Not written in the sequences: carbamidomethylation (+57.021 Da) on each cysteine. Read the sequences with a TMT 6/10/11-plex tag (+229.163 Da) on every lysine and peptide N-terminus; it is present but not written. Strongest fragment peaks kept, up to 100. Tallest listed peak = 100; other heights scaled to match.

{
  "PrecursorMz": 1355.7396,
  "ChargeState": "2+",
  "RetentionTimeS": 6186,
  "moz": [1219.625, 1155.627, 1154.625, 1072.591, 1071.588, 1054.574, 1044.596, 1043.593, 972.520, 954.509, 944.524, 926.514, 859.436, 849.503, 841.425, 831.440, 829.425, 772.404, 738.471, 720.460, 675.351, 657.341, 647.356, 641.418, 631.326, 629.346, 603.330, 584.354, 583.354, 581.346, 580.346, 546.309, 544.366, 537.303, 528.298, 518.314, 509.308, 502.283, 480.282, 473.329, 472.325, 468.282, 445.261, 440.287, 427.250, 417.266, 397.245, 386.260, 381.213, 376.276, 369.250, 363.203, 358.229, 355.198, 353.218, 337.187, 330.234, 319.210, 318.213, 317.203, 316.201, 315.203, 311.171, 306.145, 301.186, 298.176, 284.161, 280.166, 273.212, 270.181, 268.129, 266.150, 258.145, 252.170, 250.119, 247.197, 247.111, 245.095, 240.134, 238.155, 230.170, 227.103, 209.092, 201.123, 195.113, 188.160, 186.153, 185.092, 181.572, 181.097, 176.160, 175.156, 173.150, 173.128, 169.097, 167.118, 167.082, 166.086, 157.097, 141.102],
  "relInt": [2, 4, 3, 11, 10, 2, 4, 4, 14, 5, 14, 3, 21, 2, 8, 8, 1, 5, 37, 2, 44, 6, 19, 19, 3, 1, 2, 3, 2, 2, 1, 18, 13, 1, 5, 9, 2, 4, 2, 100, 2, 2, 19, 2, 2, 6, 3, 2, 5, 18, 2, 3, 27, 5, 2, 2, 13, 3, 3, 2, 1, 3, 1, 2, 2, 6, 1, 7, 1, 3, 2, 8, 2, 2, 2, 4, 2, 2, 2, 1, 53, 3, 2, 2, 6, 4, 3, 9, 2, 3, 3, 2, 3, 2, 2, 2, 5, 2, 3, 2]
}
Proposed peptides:
* QSTEPSIVM(ox)PSIGLSAEPPAPK (confidence 0.99)
Modified residues: oxidation on M9
Monoisotopic mass: 2709.4665 Da
Bond coverage: 13 of 21
Source protein: Microtubule-associated protein 2 (Map2, P20357)
Position in protein: 237-258
Stretches of unproven order: M9-E17
Assigned peaks:
y1 +K 376.276
y2 +P 473.329
y3 +A 544.366
y4 +P 641.418
y5 +P 738.471
b1 +Q 358.229
b2 +S 445.261
b3 +T 546.309
b4 +E 675.351
b5 +P 772.404
b6 +S 859.436
b7 +I 972.520
b8 +V 1071.588
y6-H2O 849.503
b2-H2O 427.250
b3-H2O 528.298
b4-H2O 657.341
b6-H2O 841.425
b7-H2O 954.509
b9-CH4SO 1154.625
a1 330.234
a2 417.266
a3 518.314
a4 647.356
a6 831.440
a7 944.524
a8 1043.593
int PA-CO 141.102
int PS-CO 157.097
int PS-H2O 167.082
int PP-CO 167.118
int PA 169.097
int SI-CO 173.128
int PS 185.092
int PP 195.113
int SI 201.123
int EP-H2O 209.092
int EP 227.103
int SIG-H2O 240.134
int M(ox)P 245.095
int VM(ox) 247.111
int SIG 258.145
int PPA 266.150
int PSI-H2O 280.166
int PSI 298.176
int PSIG 355.198
int PPAP 363.203
int PSIV 397.245
int PSIGL 468.282
cleaved tag 230.170
a8 iso1 1044.596
b8 iso1 1072.591
b9-CH4SO iso1 1155.627

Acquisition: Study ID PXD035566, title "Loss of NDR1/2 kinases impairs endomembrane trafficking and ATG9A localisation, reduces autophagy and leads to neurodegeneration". The sample was taken from Mus musculus. The sample: strain: C57BL/6J background; material: hippocampus; time: postnatal day 20; extract: total proteome (phospho-enrichment flow-through), high-pH reversed-phase fraction; tmt mix: 5 control and 5 Ndr1/2 double knockout hippocampi; fraction: high-pH fraction 4. Peptides were produced with trypsin as the protease. MS instrument: Orbitrap Eclipse | fragmentation: HCD.